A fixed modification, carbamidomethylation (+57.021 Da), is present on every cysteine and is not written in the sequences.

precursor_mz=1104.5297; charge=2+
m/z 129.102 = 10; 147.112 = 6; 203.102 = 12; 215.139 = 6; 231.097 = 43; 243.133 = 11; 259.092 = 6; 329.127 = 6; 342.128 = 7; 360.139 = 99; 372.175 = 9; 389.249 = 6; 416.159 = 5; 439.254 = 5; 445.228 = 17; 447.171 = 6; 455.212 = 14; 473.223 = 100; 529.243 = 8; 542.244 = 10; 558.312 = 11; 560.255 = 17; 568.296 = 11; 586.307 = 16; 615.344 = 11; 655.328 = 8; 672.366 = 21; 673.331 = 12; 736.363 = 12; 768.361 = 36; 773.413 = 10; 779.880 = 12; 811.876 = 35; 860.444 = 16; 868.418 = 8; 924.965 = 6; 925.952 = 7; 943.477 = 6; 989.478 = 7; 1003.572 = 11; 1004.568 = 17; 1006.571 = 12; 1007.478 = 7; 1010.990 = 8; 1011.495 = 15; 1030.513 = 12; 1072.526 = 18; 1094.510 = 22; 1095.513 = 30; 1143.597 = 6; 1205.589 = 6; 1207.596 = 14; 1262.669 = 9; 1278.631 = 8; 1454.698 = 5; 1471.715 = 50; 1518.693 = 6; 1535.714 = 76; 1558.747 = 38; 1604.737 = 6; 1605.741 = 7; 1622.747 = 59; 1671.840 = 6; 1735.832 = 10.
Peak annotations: 147.112 = y1+ +K, 389.249 = y3+ +NK, 615.344 = y5+ +PE, 672.366 = y6+ +G, 773.413 = y7+ +T, 860.444 = y8+ +S, 1007.478 = y9+ +M[+15.9949], 1094.510 = y10+ +S, 1207.596 = y11+ +L, 1278.631 = y12+ +A, 1535.714 = y14+ +PC, 768.361 = y14++, 1622.747 = y15+ +S, 811.876 = y15++, 1735.832 = y16+ +I, 868.418 = y16++, 924.965 = y17++ +L, 989.478 = y18++ +E, 231.097 = b2+ +TE, 360.139 = b3+ +E, 473.223 = b4+ +L, 586.307 = b5+ +I, 129.102 = y1-H2O+, 943.477 = y9-CH4SO+, 1030.513 = y10-CH4SO+, 1143.597 = y11-CH4SO+, 1471.715 = y14-CH4SO+, 736.363 = y14-CH4SO++, 1558.747 = y15-CH4SO+, 1604.737 = y15-H2O+, 779.880 = y15-CH4SO++, 1671.840 = y16-CH4SO+, 342.128 = b3-H2O+, 455.212 = b4-H2O+, 568.296 = b5-H2O+, 655.328 = b6-H2O+, 203.102 = a2+, 445.228 = a4+, 558.312 = a5+, 1072.526 = parent-CH4SO++, 1095.513 = parent-H2O++, 215.139 = internal EL-CO, 243.133 = internal EL, 259.092 = internal EE, 329.127 = internal PCA, 372.175 = internal EEL, 416.159 = internal SPCA, 529.243 = internal PCALS, 1605.741 = y15-H2O+ isotope
Assignment: TEELISPCALSM[+15.9949]STGPENKK (99%)
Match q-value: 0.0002 | Protein match: Muscular LMNA-interacting protein (MLIP, Q5VWP3) | Residues: 718-737 | Taxon: Homo sapiens | Residues the ladder does not order: T1-E2, P7-C8, P16-E17, N18-K19

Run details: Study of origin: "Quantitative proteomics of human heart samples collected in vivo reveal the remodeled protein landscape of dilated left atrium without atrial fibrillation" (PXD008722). Sample organism: Homo sapiens. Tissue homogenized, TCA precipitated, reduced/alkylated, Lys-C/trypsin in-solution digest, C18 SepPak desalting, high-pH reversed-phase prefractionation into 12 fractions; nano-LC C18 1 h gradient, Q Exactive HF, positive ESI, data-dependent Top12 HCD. Sample conditions: material: right atrium biopsy; clinical group: mitral valve regurgitation; fraction: 12. Proteins were cut into peptides with trypsin. The fragmentation method was HCD.